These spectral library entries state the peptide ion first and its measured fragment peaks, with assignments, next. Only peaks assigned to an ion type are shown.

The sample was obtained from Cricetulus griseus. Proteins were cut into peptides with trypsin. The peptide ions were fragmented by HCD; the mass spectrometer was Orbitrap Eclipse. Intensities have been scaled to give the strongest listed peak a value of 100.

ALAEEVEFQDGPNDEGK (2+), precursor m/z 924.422
• m/z=157.134, I=28 = a2
• m/z=173.092, I=7 = int(AE-CO)
• m/z=185.129, I=46 = b2
• m/z=201.087, I=36 = int(AE)
• m/z=204.135, I=18 = y2
• m/z=229.119, I=7 = int(EV)
• m/z=256.166, I=28 = b3
• m/z=259.093, I=14 = int(EE)
• m/z=314.172, I=10 = int(LAE)
• m/z=315.168, I=9 = y3-H2O
• m/z=330.131, I=40 = int(AEE)
• m/z=333.178, I=13 = y3
• m/z=340.151, I=9 = int(EEV-H2O)
• m/z=357.214, I=8 = a4
• m/z=358.162, I=11 = int(EEV)
• m/z=367.199, I=5 = b4-H2O
• m/z=385.209, I=19 = b4
• m/z=429.199, I=12 = int(AEEV)
• m/z=443.215, I=8 = int(LAEE)
• m/z=448.205, I=12 = y4
• m/z=486.257, I=8 = a5
• m/z=496.241, I=8 = b5-H2O
• m/z=514.252, I=27 = b5
• m/z=585.326, I=8 = a6
• m/z=595.311, I=4 = b6-H2O
• m/z=613.321, I=18 = b6
• m/z=659.301, I=28 = y6
• m/z=698.313, I=6 = y7-H2O
• m/z=699.302, I=5 = y7-NH3
• m/z=716.323, I=100 = y7
• m/z=742.364, I=11 = b7
• m/z=813.338, I=6 = y8-H2O
• m/z=814.330, I=6 = y8-NH3
• m/z=831.350, I=56 = y8
• m/z=889.433, I=5 = b8
• m/z=941.398, I=10 = y9-H2O
• m/z=942.384, I=34 = y9-NH3
• m/z=959.408, I=25 = y9
• m/z=1088.467, I=5 = y10-H2O
• m/z=1089.457, I=5 = y10-NH3
• m/z=1106.477, I=70 = y10
• m/z=1217.509, I=18 = y11-H2O
• m/z=1235.519, I=75 = y11
• m/z=1317.570, I=5 = y12-NH3
• m/z=1334.587, I=39 = y12
• m/z=1445.620, I=6 = y13-H2O
• m/z=1463.630, I=20 = y13
• m/z=1592.672, I=9 = y14
• m/z=1593.675, I=10 = y14 13C
• m/z=1663.710, I=7 = y15
• m/z=1664.713, I=8 = y15 13C
Confidence in the match: secure, 99%

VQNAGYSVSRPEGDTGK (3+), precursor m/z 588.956
• m/z=147.113, I=36 = y1
• m/z=211.108, I=15 = b2-NH3
• m/z=228.134, I=25 = b2
• m/z=305.182, I=16 = y3
• m/z=566.785, I=22 = y11(2+)
• m/z=648.314, I=8 = y12(2+)
• m/z=676.827, I=36 = y13(2+)
• m/z=712.345, I=31 = y14(2+)
• m/z=760.856, I=13 = y15-NH3(2+)
• m/z=769.367, I=100 = y15(2+)
• m/z=824.885, I=24 = y16-NH3(2+)
• m/z=946.459, I=8 = y9
• m/z=1132.559, I=9 = y11
Confidence in the match: secure, 99%

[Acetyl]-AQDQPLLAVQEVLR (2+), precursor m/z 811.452
• m/z=175.119, I=35 = y1
• m/z=242.114, I=42 = b2
• m/z=357.141, I=23 = b3
• m/z=372.153, I=17 = int(QDQ)
• m/z=485.199, I=13 = b4
• m/z=644.375, I=11 = y5
• m/z=743.441, I=12 = y6
• m/z=814.479, I=30 = y7
• m/z=927.563, I=18 = y8
• m/z=1137.701, I=100 = y10
• m/z=1380.794, I=8 = y12
Confidence in the match: secure, 99%

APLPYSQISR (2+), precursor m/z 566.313
• m/z=136.076, I=2 = Imm-Y
• m/z=141.103, I=12 = a2
• m/z=169.098, I=39 = b2
• m/z=175.119, I=3 = y1
• m/z=183.150, I=7 = int(PL-CO)
• m/z=211.145, I=6 = int(PL)
• m/z=216.098, I=6 = int(SQ)
• m/z=233.129, I=4 = int(PY-CO)
• m/z=254.187, I=2 = a3
• m/z=261.124, I=2 = int(PY)
• m/z=262.152, I=1 = y2
• m/z=264.171, I=2 = b3-H2O
• m/z=282.182, I=11 = b3
• m/z=329.183, I=3 = int(SQI)
• m/z=416.721, I=3 = y7-H2O(2+)
• m/z=425.726, I=37 = y7(2+)
• m/z=482.268, I=7 = y8(2+)
• m/z=503.295, I=2 = y4
• m/z=530.795, I=4 = y9(2+)
• m/z=590.328, I=10 = y5
• m/z=753.391, I=10 = y6
• m/z=832.433, I=1 = y7-H2O
• m/z=833.422, I=2 = y7-NH3
• m/z=850.443, I=100 = y7
• m/z=963.528, I=16 = y8
Confidence in the match: secure, 99%